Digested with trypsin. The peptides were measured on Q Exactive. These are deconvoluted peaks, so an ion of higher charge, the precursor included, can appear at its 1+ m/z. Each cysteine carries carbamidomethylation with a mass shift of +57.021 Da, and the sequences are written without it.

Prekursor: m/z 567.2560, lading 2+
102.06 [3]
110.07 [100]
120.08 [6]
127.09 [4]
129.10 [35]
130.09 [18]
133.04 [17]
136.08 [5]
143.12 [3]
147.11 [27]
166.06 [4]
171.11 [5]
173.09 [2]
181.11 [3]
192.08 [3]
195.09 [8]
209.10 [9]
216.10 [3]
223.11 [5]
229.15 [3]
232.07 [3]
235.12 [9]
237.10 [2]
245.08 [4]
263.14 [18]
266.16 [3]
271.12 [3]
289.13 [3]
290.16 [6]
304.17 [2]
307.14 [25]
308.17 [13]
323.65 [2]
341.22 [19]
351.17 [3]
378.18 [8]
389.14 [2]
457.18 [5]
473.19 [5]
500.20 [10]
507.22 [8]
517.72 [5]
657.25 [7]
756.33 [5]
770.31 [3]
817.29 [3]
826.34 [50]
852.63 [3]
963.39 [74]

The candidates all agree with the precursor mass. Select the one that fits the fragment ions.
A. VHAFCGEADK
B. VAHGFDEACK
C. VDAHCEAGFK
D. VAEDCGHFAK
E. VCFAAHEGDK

Option: B; peptide: VAHGFDEACK.

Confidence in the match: 99%
Assignments:
* 110.07 = imm. H
* 963.39 = y8
* 826.34 = y7
* 129.10 = y1-H2O
* 147.11 = y1
* 307.14 = y2
* 130.09 = y1-NH3
* 133.04 = imm. C(cam)
* 308.17 = b3
* 209.10 = internal AH
* 195.09 = internal HG
* 507.22 = y4
* 378.18 = y3
* 290.16 = b3-H2O
* 120.08 = imm. F
* 756.33 = b7
* 171.11 = b2
* 457.18 = internal HGFD
* 517.72 = y9^2
* 473.19 = y8-H2O^2
* 245.08 = internal DE
* 289.13 = y2-H2O
* 102.06 = imm. E
* 181.11 = internal AH-CO
* 143.12 = a2
* 232.07 = internal AC